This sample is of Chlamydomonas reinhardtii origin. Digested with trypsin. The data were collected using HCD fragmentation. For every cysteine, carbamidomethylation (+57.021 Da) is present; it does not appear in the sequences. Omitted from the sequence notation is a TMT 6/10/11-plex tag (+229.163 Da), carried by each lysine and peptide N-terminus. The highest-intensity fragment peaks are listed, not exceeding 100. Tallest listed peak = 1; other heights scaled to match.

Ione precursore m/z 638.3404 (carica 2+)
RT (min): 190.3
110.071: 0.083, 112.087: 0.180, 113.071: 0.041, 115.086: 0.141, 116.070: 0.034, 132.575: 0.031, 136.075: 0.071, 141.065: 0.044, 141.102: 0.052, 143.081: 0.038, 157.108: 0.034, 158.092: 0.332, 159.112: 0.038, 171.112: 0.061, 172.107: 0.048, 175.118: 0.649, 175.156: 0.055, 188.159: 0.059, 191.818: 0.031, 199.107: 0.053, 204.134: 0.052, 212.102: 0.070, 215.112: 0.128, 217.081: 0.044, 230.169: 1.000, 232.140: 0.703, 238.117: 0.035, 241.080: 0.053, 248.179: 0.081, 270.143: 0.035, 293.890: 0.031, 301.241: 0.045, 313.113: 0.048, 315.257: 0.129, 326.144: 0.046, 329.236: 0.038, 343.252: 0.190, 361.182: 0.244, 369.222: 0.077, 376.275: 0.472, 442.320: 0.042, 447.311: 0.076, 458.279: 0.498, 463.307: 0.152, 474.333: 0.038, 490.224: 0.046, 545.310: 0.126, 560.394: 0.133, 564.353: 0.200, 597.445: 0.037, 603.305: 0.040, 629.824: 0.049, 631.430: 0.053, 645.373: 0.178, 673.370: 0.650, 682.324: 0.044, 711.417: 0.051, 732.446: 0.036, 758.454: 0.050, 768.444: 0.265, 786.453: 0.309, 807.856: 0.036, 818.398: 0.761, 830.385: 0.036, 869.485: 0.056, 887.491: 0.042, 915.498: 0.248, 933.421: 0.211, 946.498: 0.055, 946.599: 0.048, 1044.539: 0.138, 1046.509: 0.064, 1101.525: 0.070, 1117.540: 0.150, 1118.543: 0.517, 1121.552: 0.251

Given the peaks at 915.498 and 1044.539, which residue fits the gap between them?
Peak-to-peak difference 129.041; matches glutamate (E), residue mass 129.043.

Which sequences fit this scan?
LN(+0.98)SQIEEGR - secure

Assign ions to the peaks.
175.118: y1+, 232.140: y2+, 361.182: y3+, 490.224: y4+, 603.305: y5+, 818.398: y7+, 933.421: y8+, 343.252: b1+, 458.279: b2+, 545.310: b3+, 673.370: b4+, 786.453: b5+, 915.498: b6+, 1044.539: b7+, 157.108: y1-H2O+, 158.092: y1-NH3+, 215.112: y2-NH3+, 768.444: b5-H2O+, 315.257: a1+, 645.373: a4+, 758.454: a5+, 629.824: precursor-NH3++, 112.087: imm. R-NH3, 230.169: intact tag

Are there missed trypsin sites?
No site was missed.

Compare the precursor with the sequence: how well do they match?
Against the calculated m/z of 638.3407, the error is -0.5 ppm.